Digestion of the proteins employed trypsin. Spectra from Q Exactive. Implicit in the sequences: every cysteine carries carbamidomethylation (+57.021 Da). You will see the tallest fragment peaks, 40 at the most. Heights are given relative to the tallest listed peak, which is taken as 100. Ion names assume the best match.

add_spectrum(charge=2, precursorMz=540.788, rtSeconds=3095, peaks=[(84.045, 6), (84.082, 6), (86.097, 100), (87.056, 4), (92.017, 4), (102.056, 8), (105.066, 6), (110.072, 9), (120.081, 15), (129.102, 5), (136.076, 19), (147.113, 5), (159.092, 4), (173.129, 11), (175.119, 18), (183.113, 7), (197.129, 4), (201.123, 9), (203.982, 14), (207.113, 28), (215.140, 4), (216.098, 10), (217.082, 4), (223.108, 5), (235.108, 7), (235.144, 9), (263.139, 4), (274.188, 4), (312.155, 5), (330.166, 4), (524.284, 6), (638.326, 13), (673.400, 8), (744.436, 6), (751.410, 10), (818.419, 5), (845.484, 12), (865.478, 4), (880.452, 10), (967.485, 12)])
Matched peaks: y1 +R (175.119), y2 +V (274.188), y4 +SY (524.284), y5 +N (638.326), y6 +L (751.410), y7 +E (880.452), y8 +S (967.485), b2 +IS (201.123), b3 +E (330.166), b2-H2O (183.113), b3-H2O (312.155), a2 (173.129), SE internal (217.082), YV-CO internal (235.144), YV internal (263.139), imm. E-H2O (84.045), imm. L/I (86.097), imm. N (87.056), imm. E (102.056), imm. Y (136.076)
Leading candidate: ISELNSYVR (99%)
Modified residues: none
Calculated monoisotopic mass: 1079.5611 Da
Explained intensity: 62%
Measured neutral mass: 1079.561 Da
Order not shown by the fragments: S6-Y7